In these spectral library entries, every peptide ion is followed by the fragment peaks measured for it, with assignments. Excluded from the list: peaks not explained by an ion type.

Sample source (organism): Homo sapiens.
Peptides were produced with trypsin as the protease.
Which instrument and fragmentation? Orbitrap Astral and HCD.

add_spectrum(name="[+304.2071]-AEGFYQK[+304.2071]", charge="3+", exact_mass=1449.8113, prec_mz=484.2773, ions=[(120.080, 79.79, "imm. F"), (136.075, 100.00, "imm. Y"), (226.163, 5.64, "y1^2+"), (305.217, 8.95, "cleaved tag"), (376.252, 10.73, "b1"), (451.320, 63.13, "y1"), (505.294, 13.48, "b2"), (562.317, 61.04, "b3"), (579.375, 26.90, "y2"), (681.389, 27.05, "a4"), (709.383, 48.22, "b4"), (872.442, 7.62, "b5")])
Confidence: near certain